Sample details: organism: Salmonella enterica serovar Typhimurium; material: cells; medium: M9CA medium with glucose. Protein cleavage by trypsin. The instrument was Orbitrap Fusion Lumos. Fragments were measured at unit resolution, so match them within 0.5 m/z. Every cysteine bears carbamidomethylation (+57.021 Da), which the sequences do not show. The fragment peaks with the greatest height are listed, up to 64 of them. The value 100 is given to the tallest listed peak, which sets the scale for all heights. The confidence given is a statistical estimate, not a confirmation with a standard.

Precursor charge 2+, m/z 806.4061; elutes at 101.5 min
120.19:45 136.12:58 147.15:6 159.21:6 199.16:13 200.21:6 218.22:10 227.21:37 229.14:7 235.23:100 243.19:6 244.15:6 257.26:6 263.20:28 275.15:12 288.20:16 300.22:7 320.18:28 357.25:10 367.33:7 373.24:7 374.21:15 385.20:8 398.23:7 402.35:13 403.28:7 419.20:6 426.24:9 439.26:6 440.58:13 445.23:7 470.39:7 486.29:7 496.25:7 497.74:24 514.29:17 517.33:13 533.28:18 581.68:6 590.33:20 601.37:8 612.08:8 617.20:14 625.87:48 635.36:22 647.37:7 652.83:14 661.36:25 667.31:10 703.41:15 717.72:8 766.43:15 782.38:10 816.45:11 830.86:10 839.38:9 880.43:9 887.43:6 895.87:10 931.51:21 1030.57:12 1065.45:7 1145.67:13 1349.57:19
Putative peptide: YVGFDVDLWDAIAK
Confidence in the match: 99%
Chemical formula: C77H110N16O22; Explained intensity: 37%; Bonds covered: 11 of 13
Explained peaks: y_1 = 147.15 | y_2 = 218.22 | y_4 = 402.35 | y_5 = 517.33 | y_6 = 703.41 | y_7 = 816.45 | y_8 = 931.51 | y_9 = 1030.57 | y_10 = 1145.67 | y_12 = 1349.57 | b_2 = 263.20 | b_3 = 320.18 | y_4-NH3 = 385.20 | a_2 = 235.23 | a_4 = 439.26 | immonium F = 120.19 | immonium W = 159.21